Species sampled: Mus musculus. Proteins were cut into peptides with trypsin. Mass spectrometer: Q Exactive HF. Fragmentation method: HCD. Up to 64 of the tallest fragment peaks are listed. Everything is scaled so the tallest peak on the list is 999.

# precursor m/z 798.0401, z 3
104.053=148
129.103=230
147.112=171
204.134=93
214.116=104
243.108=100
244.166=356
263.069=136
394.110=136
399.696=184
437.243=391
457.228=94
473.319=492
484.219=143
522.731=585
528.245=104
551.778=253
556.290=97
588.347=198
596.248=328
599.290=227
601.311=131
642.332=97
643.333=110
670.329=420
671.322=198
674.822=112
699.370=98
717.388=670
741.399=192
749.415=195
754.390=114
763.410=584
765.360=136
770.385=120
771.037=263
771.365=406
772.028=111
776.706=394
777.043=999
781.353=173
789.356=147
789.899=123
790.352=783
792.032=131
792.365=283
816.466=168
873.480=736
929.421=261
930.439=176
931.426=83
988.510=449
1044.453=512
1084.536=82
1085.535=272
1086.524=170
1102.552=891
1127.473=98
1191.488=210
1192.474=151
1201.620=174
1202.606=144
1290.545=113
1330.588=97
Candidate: NQREAAQMDM(+15.99)VNDGVEDLRGK [0.99]
Chemical formula: C94H158N32O37S2
Bond coverage: 17 of 20
Taxon: Mus musculus
Order not fixed by the main ion series: N1-Q2, R3-E4, L18-R19
Assignments:
104.053=148 = imm(M)
129.103=230 = y1-18
147.112=171 = y1
204.134=93 = y2
214.116=104 = internal VN
243.108=100 = b2
244.166=356 = unknown
263.069=136 = internal DM(+15.99)
394.110=136 = internal MDM(+15.99)
399.696=184 = b7(2+)
437.243=391 = y8(2+)
457.228=94 = internal VEDL
473.319=492 = y4
484.219=143 = unknown
522.731=585 = b9(2+)
528.245=104 = b4
551.778=253 = y10(2+)
556.290=97 = unknown
588.347=198 = y5
596.248=328 = b10(2+)
599.290=227 = b5
601.311=131 = y11(2+)
642.332=97 = a6
643.333=110 = unknown
670.329=420 = b6
671.322=198 = unknown
674.822=112 = y12(2+)
699.370=98 = y6-18
717.388=670 = y6
741.399=192 = unknown
749.415=195 = unknown
754.390=114 = unknown
763.410=584 = unknown
765.360=136 = unknown
770.385=120 = unknown
771.037=263 = unknown
771.365=406 = unknown
772.028=111 = unknown
776.706=394 = p-64(3+)
777.043=999 = p-64(3+)+i
781.353=173 = b7-17
789.356=147 = y14-17(2+)
789.899=123 = unknown
790.352=783 = unknown
792.032=131 = p-18(3+)
792.365=283 = p-17(3+)
816.466=168 = y7
873.480=736 = y8
929.421=261 = b8
930.439=176 = unknown
931.426=83 = unknown
988.510=449 = y9
1044.453=512 = b9
1084.536=82 = y10-18
1085.535=272 = y10-17
1086.524=170 = unknown
1102.552=891 = y10
1127.473=98 = unknown
1191.488=210 = b10
1192.474=151 = unknown
1201.620=174 = y11
1202.606=144 = unknown
1290.545=113 = b11
1330.588=97 = unknown